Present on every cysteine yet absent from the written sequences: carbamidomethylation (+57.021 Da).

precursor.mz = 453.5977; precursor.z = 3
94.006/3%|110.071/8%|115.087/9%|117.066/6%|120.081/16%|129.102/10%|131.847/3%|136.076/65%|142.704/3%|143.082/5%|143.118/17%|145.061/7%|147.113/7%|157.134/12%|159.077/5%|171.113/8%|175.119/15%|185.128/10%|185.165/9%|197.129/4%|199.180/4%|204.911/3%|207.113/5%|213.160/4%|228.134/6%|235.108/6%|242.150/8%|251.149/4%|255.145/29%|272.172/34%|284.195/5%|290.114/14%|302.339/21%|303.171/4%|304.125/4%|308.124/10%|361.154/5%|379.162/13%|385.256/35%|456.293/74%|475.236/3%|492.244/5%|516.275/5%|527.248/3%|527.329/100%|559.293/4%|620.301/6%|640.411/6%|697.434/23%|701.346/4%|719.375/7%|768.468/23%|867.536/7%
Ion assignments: 115.087 = int AA-28 | 117.066 = a2 | 136.076 = imm Y | 143.082 = int AA | 143.118 = int VA-28 | 145.061 = b2 | 157.134 = int AI-28 | 171.113 = int VA | 175.119 = y1 | 185.128 = int AI | 185.165 = int IV-28 | 207.113 = int YA-28 | 213.160 = int IV | 228.134 = int VAG | 235.108 = int YA | 242.150 = int AGI | 255.145 = y2-17 | 272.172 = y2 | 284.195 = int AIV | 290.114 = b3-18 | 308.124 = b3 | 361.154 = b4-18 | 379.162 = b4 | 385.256 = y3 | 456.293 = y4 | 492.244 = b5 | 527.329 = y5 | 640.411 = y6 | 697.434 = y7 | 719.375 = b8 | 768.468 = y8 | 867.536 = y9
What it could be:
1. GSYAIVAGIAALPR [very strong, 99%]
Modifications: none
Chemical formula: C62H103N17O17
Calculated mass: 1357.7718 Da
Share of listed intensity explained: 82%
Bonds covered: 12 of 13
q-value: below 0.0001
Species: Giardia duodenalis

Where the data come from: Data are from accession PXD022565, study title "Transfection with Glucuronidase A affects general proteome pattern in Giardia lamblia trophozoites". The sample is from Giardia duodenalis assemblage B. Conditions of this sample: strain: WBC6; material: trophozoites; genotype: wild type (untransfected); medium: modified TYI-S-33. The digesting enzyme was trypsin. Instrument: Q Exactive HF (fragmentation by HCD).